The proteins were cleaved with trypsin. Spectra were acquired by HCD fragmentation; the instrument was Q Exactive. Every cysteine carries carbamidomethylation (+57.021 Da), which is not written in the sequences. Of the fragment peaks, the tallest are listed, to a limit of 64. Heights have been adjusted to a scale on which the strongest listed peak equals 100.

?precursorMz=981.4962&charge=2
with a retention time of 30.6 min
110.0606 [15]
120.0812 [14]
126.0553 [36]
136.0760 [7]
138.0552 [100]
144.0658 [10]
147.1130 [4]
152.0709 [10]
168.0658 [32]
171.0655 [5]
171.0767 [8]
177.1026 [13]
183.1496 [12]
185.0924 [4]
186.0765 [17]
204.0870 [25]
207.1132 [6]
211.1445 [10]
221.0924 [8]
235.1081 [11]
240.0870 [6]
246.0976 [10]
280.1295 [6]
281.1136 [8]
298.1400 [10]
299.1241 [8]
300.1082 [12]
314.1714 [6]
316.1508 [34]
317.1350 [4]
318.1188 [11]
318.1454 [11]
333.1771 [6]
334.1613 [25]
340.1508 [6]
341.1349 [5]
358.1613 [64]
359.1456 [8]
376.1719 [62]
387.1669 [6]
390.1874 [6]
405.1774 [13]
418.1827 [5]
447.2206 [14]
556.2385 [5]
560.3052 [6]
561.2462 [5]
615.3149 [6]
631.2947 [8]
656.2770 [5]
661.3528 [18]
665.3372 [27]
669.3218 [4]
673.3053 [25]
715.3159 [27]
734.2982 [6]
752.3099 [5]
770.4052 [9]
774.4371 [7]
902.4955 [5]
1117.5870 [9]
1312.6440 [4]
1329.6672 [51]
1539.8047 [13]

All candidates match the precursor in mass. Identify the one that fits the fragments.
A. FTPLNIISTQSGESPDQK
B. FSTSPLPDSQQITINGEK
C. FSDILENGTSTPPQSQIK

B
Looking at matched b and y ions, we get 1 for A, 13 for B and 2 for C.

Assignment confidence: confident
Explained peaks: 120.0812: imm. F | 147.1130: y1 | 207.1132: a2 | 235.1081: b2 | 316.1508: y3-NH3 | 318.1454: b3-H2O | 333.1771: y3 | 405.1774: b4-H2O | 447.2206: y4 | 556.2385: internal-PDSQQ | 560.3052: y5 | 615.3149: b6-H2O | 661.3528: y6 | 665.3372: y12²⁺ | 669.3218: internal-PDSQQI | 770.4052: y14²⁺ | 774.4371: y7 | 902.4955: y8 | 1117.5870: y10 | 1312.6440: y12-NH3 | 1329.6672: y12 | 1539.8047: y14